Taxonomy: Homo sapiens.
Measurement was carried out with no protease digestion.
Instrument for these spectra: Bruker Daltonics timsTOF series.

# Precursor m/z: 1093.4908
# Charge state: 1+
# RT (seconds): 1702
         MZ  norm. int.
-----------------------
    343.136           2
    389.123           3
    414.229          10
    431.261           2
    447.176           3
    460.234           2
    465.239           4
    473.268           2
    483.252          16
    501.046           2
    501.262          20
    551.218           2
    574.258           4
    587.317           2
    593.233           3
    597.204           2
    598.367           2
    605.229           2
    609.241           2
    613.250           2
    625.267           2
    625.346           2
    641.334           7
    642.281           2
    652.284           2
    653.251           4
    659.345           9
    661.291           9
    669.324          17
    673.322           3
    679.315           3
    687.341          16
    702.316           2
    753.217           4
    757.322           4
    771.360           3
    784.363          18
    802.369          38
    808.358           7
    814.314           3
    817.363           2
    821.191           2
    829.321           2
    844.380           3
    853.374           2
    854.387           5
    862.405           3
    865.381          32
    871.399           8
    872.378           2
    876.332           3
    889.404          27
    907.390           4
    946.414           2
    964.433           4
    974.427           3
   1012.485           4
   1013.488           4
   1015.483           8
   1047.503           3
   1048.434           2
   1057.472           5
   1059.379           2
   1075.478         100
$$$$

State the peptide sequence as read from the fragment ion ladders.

The precursor's neutral mass is 1092.484 Da, given m/z 1093.4908 and charge 1+.

y ions, from the C-terminus, starting at water plus a proton (19.018):
y? 593.233: +574.215 = a gap that this step does not resolve
y? 808.358: +215.125 = a gap consistent with K + S
y? 865.381: +57.023 = G
The last y ion falls 228.11 short of MH+, which corresponds to a gap consistent with D + L/I, or E + V, or M + P

b ions read from the N-terminal end; the starting point is a proton (1.007):
b? 414.229: +413.222 = a gap that this step does not resolve
b? 501.262: +87.033 = S
b? 687.341: +186.079 = W
b? 802.369: +115.028 = D
b? 889.404: +87.035 = S
From the final b ion to the whole peptide (MH+ minus water): 186.08 = W

The complement of y 808.358 lies 128.09 from b 414.229: K

So far the sequence reads <gap 228.11>GKSWDSW, with masses in place of the unread parts.

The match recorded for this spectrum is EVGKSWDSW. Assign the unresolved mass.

228.11: EV, 228.111 by calculation
Its calculated mass is 1092.488 Da, and the precursor gives 1092.484.

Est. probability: 0.99
Identified fragments: b4 (414.229), a5 (473.268), b5-18 (483.252), b5 (501.262), y4 (593.233), a6 (659.345), b6-18 (669.324), b6 (687.341), b7-18 (784.363), b7 (802.369), y6 (808.358), y7 (865.381), b8-18 (871.399), b8-17 (872.378), b8 (889.404), parent-18 (1075.478)